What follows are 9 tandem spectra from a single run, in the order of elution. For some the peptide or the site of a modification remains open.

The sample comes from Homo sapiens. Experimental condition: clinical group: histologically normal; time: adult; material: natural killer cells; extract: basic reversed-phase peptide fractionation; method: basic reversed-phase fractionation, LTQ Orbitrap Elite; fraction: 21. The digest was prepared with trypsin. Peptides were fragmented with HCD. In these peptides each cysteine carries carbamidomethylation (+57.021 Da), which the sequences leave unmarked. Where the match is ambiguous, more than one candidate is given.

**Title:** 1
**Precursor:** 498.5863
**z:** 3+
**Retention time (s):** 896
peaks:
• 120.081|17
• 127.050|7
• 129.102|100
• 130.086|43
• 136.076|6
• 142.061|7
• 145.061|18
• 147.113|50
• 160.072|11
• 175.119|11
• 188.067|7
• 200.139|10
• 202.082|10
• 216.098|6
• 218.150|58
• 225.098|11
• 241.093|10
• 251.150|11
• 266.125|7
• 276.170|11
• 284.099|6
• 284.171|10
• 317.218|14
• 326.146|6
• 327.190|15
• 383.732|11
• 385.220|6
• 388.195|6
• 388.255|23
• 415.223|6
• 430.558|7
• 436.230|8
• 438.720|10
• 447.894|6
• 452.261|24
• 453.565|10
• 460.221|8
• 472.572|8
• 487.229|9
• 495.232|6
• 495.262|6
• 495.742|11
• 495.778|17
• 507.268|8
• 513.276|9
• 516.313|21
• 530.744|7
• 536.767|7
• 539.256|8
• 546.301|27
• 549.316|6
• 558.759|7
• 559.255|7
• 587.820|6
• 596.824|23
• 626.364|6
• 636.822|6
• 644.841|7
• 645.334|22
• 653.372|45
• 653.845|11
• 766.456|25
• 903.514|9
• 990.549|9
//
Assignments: {"y1": 147.11, "y2": 218.15, "y3": 317.22, "y4": 388.26, "y5": 516.31, "y6": 653.37, "y6 2+": 327.19, "y7": 766.46, "y7 2+": 383.73, "y8": 903.51, "y8 2+": 452.26, "y9": 990.55, "y9 2+": 495.78, "y10 2+": 546.30, "y11 2+": 596.82, "y12 2+": 653.85, "y12 3+": 436.23, "b2": 188.07, "y1-H2O": 129.10, "y1-NH3": 130.09, "y2-H2O": 200.14, "y11-H2O 2+": 587.82, "y12-H2O 2+": 644.84, "y12-NH3 2+": 645.33, "b3-H2O": 284.10, "a2": 160.07, "int(SN)": 202.08, "int(NT)": 216.10, "int(SH)": 225.10, "int(HL)": 251.15, "int(HQ)": 266.13, "int(TSH)": 326.15}
ID: [Carbamyl]-GSNTTSHLHQAVAK (99%)
Modified residues: carbamylation on the N-terminus | Theoretical neutral mass: 1492.7383 Da | Protein's organism: Homo sapiens | Precursor neutral mass: 1492.737 Da

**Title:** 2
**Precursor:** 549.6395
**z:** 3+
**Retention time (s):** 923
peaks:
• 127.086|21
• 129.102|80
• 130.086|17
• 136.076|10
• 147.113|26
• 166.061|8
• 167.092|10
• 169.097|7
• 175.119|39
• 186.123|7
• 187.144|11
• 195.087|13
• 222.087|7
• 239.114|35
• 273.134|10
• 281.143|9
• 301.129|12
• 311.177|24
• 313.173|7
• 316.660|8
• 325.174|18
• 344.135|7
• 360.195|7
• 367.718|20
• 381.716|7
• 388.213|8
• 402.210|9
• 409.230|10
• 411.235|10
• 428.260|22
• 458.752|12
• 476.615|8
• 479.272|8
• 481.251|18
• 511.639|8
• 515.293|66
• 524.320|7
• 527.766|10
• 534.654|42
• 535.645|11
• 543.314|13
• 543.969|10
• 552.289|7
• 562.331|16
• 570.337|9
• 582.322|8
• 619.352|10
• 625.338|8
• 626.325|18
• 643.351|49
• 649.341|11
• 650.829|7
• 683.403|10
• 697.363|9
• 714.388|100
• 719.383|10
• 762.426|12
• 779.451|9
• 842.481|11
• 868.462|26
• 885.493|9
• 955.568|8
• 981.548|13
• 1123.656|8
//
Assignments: {"y1": 175.12, "y3 2+": 186.12, "y4": 428.26, "y5": 515.29, "y6": 643.35, "y7": 714.39, "y8": 842.48, "y9": 955.57, "y11": 1123.66, "y11 2+": 562.33, "y12 2+": 619.35, "y13 2+": 683.40, "y4-NH3": 411.24, "y6-H2O": 625.34, "y6-NH3": 626.33, "y6-H2O 2+": 313.17, "y7-NH3": 697.36, "b8-NH3 2+": 458.75, "parent-NH3 3+": 543.97}
ID: [Carbamyl]-THKNPALKAQSGPVR (70%); alternatively THKNPALK[Carbamyl]AQSGPVR (25%)
Protein's organism: Homo sapiens | Precursor neutral mass: 1645.897 Da

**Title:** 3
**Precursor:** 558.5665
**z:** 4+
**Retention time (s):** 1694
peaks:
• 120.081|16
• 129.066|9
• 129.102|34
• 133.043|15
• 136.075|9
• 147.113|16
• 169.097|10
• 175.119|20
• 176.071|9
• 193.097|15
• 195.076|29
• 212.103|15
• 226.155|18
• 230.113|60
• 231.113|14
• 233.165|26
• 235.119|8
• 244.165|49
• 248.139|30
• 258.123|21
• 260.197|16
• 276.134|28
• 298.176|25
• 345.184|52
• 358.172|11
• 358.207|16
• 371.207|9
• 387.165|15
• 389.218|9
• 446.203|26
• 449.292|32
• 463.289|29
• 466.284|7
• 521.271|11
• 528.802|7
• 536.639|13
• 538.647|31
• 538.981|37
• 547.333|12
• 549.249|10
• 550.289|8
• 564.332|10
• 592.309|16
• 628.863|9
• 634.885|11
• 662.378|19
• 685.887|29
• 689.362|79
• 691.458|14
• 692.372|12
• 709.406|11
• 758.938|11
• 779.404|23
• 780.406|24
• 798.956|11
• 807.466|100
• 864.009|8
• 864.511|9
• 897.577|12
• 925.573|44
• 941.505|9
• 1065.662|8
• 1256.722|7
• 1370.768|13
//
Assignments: {"y1": 147.11, "y2": 244.17, "y3": 358.21, "y4": 521.27, "y5": 592.31, "y6": 689.36, "y6 2+": 345.18, "y12 2+": 709.41, "y13 2+": 758.94, "y14 2+": 807.47, "y14 3+": 538.65, "y15 2+": 864.01, "b2": 230.11, "b3": 358.17, "y1-H2O": 129.10, "y2-H2O": 226.16, "y14-NH3 2+": 798.96, "b2-H2O": 212.10, "int(QFI)": 389.22, "int(PAYN)": 446.20, "int(PVKRPI)": 691.46, "immonium F": 120.08, "immonium Y": 136.08, "y14 3+ 13C": 538.98, "y15 2+ 13C": 864.51}
ID: TQQFIPVKRPIPHPAYNPK (99%)
Modified residues: none | Theoretical neutral mass: 2230.2375 Da | Precursor neutral mass: 2230.237 Da

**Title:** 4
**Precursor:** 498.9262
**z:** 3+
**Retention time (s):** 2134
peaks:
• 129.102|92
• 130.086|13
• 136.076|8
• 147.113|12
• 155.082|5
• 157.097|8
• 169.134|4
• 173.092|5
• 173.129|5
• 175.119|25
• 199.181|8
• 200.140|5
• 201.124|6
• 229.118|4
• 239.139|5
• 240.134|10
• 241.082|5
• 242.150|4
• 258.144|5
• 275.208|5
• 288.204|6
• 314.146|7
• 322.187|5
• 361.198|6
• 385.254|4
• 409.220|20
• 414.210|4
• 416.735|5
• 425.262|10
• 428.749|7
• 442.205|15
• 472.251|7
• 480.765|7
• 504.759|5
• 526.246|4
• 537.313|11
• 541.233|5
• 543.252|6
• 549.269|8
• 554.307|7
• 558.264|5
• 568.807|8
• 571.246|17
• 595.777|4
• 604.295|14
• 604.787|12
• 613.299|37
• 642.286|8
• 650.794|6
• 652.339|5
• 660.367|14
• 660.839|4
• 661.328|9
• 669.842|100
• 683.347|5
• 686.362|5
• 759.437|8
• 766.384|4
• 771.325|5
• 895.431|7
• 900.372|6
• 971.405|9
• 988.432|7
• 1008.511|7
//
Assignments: {"y1": 175.12, "y2": 288.20, "y3": 425.26, "y4": 554.31, "y5": 683.35, "y8 2+": 549.27, "y9 2+": 613.30, "y10 2+": 669.84, "b1": 157.10, "b9 2+": 604.30, "y9-NH3 2+": 604.79, "y10-NH3 2+": 661.33, "b4-NH3": 537.31, "b9-NH3 2+": 595.78, "a1": 129.10, "int(LQ)": 242.15, "int(QRE)": 414.21, "int(QREE)": 543.25}
ID: [Carbamyl]-ILQREEEEHLR (99%)
Modified residues: carbamylation on the N-terminus | Theoretical neutral mass: 1493.7587 Da | Protein's organism: Homo sapiens | Precursor neutral mass: 1493.757 Da

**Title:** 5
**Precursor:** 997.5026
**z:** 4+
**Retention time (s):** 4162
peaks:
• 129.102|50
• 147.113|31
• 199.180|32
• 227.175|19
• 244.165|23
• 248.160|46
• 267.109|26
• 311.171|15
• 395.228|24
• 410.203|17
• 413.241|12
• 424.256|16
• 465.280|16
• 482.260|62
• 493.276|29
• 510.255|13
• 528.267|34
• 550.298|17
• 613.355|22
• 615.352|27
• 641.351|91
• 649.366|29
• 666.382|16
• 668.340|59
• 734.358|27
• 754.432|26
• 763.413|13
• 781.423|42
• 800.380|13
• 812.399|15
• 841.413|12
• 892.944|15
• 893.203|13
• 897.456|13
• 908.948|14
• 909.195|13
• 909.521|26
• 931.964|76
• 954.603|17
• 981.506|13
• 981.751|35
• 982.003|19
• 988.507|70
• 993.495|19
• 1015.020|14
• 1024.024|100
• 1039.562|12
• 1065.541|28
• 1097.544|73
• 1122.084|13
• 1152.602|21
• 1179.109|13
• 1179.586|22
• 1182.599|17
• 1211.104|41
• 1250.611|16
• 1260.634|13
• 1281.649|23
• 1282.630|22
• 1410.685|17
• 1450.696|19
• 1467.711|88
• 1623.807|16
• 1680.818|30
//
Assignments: {"y1": 147.11, "y2": 248.16, "y3": 395.23, "y4": 482.26, "y5": 668.34, "y6": 781.42, "y7": 909.52, "y9": 1152.60, "y10": 1281.65, "y11": 1410.69, "y12": 1467.71, "y12 2+": 734.36, "y14": 1623.81, "y14 2+": 812.40, "y15": 1680.82, "y16 2+": 897.46, "b2": 227.18, "b4": 493.28, "b5": 550.30, "b6": 649.37, "b7": 763.41, "b17 2+": 931.96, "b18 2+": 988.51, "b19 2+": 1024.02, "b20 2+": 1097.54, "b22 2+": 1182.60, "b23 2+": 1211.10, "b24 2+": 1260.63, "y1-H2O": 129.10, "b19-H2O 2+": 1015.02, "a2": 199.18, "a4": 465.28, "parent-CH4SO 4+": 981.51, "int(EH)": 267.11, "parent-CH4SO 4+ 13C": 981.75, "parent-CH4SO 4+ 13C2": 982.00}
ID: LIEHGVNTAEDLVREGEIAM[Oxidation]LGGVGEENEKLWSFTK (99%)
Modified residues: oxidation on M20 | Theoretical neutral mass: 3985.9731 Da | Protein's organism: Homo sapiens | Precursor neutral mass: 3985.981 Da

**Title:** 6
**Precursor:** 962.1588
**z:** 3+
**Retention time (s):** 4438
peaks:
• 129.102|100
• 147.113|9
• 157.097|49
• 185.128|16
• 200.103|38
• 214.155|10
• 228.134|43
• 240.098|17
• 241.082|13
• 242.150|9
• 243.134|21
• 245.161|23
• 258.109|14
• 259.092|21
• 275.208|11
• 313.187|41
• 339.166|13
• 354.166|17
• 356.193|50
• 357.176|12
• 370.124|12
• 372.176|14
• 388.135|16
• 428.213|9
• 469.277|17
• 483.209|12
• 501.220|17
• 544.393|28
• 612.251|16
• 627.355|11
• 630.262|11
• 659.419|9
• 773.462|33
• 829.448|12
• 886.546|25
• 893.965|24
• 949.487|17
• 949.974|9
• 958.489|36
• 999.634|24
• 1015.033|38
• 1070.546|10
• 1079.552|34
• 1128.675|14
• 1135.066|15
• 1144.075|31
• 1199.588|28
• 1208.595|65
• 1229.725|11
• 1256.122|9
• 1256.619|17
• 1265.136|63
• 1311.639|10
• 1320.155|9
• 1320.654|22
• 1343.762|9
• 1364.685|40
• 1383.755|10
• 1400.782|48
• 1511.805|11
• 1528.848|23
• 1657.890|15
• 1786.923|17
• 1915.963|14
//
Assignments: {"y1": 147.11, "y2": 275.21, "y4": 544.39, "y5": 659.42, "y6": 773.46, "y7": 886.55, "y8": 999.63, "y9": 1128.68, "y10": 1229.73, "y11": 1343.76, "y12": 1400.78, "y13": 1528.85, "y14": 1657.89, "y14 2+": 829.45, "y15": 1786.92, "y15 2+": 893.97, "y16": 1915.96, "y16 2+": 958.49, "y17 2+": 1015.03, "y18 2+": 1079.55, "y19 2+": 1144.08, "y20 2+": 1208.60, "y21 2+": 1265.14, "y23 2+": 1364.69, "b1": 157.10, "b2": 228.13, "b3": 356.19, "b4": 469.28, "y12-NH3": 1383.76, "y13-NH3": 1511.81, "y16-H2O 2+": 949.49, "y16-NH3 2+": 949.97, "y18-H2O 2+": 1070.55, "y19-H2O 2+": 1135.07, "y20-H2O 2+": 1199.59, "y21-H2O 2+": 1256.12, "y21-NH3 2+": 1256.62, "y22-H2O 2+": 1320.16, "y22-NH3 2+": 1320.65, "b3-NH3": 339.17, "a1": 129.10, "int(AQ)": 200.10, "int(QL-CO)": 214.16, "int(EQ-H2O)": 240.10, "int(EE-H2O)": 241.08, "int(QL)": 242.15, "int(LE)": 243.13, "int(EQ)": 258.11, "int(EE)": 259.09, "int(AQL)": 313.19, "int(LEE-H2O)": 354.17, "int(EEE-H2O)": 370.12, "int(LEE)": 372.18, "int(EEE)": 388.14, "int(LEEE)": 501.22}
ID: [Carbamyl]-IAQLEEELEEEQGNTELINDRLKK (99%)
Modified residues: carbamylation on the N-terminus | Theoretical neutral mass: 2883.4462 Da | Protein's organism: Homo sapiens | Precursor neutral mass: 2883.455 Da

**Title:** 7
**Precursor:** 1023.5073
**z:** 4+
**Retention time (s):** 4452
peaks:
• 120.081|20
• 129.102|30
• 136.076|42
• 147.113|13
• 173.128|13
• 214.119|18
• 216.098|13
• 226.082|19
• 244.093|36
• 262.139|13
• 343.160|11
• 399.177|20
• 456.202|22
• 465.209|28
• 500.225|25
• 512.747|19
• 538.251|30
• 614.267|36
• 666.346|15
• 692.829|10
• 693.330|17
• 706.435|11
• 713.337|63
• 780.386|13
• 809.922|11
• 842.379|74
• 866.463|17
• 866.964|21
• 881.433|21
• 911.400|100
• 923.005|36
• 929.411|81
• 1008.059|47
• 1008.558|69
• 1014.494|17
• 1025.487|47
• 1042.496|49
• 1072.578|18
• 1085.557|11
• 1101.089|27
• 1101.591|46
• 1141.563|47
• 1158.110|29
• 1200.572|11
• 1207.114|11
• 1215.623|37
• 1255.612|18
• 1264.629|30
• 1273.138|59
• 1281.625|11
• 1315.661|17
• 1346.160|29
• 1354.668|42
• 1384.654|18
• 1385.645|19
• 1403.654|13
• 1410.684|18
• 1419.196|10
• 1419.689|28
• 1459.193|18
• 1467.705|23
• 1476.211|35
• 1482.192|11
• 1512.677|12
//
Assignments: {"y1": 147.11, "y2": 262.14, "y4": 538.25, "y5": 666.35, "y6": 780.39, "y7": 881.43, "y11": 1315.66, "y13 2+": 809.92, "y14 2+": 866.46, "y15 2+": 923.01, "y17 2+": 1008.06, "y18 2+": 1072.58, "y19 2+": 1101.09, "y20 2+": 1158.11, "y21 2+": 1215.62, "y22 2+": 1273.14, "y23 2+": 1354.67, "y24 2+": 1419.20, "y25 2+": 1476.21, "y1-H2O": 129.10, "y21-NH3 2+": 1207.11, "y22-NH3 2+": 1264.63, "y23-NH3 2+": 1346.16, "y24-NH3 2+": 1410.68, "y25-NH3 2+": 1467.71, "b8-NH3 2+": 456.20, "int(NV)": 214.12, "int(TN)": 216.10, "int(NE-H2O)": 226.08, "int(NE)": 244.09, "int(NVE)": 343.16, "immonium F": 120.08, "immonium Y": 136.08, "y14 2+ 13C": 866.96, "y17 2+ 13C": 1008.56, "y19 2+ 13C": 1101.59, "y24 2+ 13C": 1419.69}
ID: [Acetyl]-FAHTNVESLVNEYDDNGEGIILFRPSHLTNKFEDK (99%)
Modified residues: acetylation on the N-terminus | Theoretical neutral mass: 4089.9708 Da | Protein's organism: Homo sapiens | Precursor neutral mass: 4090.000 Da

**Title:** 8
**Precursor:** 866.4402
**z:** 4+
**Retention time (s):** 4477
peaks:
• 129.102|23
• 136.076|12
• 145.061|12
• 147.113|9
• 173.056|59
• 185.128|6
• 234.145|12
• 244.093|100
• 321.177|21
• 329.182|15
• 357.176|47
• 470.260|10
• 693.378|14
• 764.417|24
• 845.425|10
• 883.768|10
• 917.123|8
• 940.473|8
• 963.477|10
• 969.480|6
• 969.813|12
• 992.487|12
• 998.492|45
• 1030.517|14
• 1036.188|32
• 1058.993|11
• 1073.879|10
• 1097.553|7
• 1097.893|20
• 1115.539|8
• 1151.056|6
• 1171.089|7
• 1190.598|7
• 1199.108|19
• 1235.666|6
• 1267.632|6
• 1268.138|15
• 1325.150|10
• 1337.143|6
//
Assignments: {"y1": 147.11, "y2": 234.15, "y3": 321.18, "y7": 693.38, "y8": 764.42, "y12": 1235.67, "y22 2+": 1199.11, "y23 2+": 1267.63, "y23 3+": 845.43, "y24 2+": 1325.15, "y24 3+": 883.77, "y26 3+": 940.47, "y27 3+": 969.48, "y28 3+": 998.49, "y29 3+": 1036.19, "y30 3+": 1073.88, "y31 3+": 1097.55, "b1": 173.06, "b2": 244.09, "b3": 357.18, "b4": 470.26, "y1-H2O": 129.10, "y22-NH3 2+": 1190.60, "a1": 145.06, "a3": 329.18, "int(AL)": 185.13, "y27 3+ 13C": 969.81, "y31 3+ 13C": 1097.89, "y23 2+ 13C": 1268.14}
ID: [Carbamyl]-EALLSSAVDHGSDEVKFRQDLMNIAGTTLSSK (99%)
Modified residues: carbamylation on the N-terminus | Theoretical neutral mass: 3461.7097 Da | Protein's organism: Homo sapiens | Precursor neutral mass: 3461.732 Da

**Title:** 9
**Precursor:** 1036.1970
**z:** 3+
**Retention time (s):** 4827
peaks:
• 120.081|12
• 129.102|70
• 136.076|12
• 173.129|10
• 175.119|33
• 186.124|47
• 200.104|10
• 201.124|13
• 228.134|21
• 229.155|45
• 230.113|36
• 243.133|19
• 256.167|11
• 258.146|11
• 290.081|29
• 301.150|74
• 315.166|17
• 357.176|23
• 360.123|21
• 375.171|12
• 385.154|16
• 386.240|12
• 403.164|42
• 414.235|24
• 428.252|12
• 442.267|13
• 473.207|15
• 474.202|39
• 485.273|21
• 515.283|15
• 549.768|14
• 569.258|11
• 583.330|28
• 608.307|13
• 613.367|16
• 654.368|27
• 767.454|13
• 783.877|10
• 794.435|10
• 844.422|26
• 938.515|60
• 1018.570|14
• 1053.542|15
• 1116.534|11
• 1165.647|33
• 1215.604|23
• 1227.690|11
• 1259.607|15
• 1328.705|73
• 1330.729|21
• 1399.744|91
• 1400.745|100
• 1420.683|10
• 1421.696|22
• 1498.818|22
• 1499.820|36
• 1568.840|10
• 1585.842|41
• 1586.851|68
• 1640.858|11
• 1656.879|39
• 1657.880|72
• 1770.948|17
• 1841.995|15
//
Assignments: {"y1": 175.12, "y5": 583.33, "y6": 654.37, "y7": 767.45, "y9": 938.52, "y11": 1165.65, "y12": 1328.71, "y13": 1399.74, "y14": 1498.82, "y15": 1585.84, "y16": 1656.88, "b2": 228.13, "b3": 357.18, "y3-H2O 2+": 186.12, "b5-H2O": 569.26, "int(ALA)": 256.17, "int(ASV)": 258.15, "int(TQA)": 301.15, "int(TQAL)": 414.24, "immonium F": 120.08, "immonium Y": 136.08, "y13 13C": 1400.75, "y14 13C": 1499.82, "y15 13C": 1586.85, "y16 13C": 1657.88}
ID: [Carbamyl]-ALEETMAFTTQALASVAYQVGNLAGHTLR (90%)
Modified residues: carbamylation on the N-terminus | Theoretical neutral mass: 3105.5553 Da | Protein's organism: Homo sapiens | Precursor neutral mass: 3105.569 Da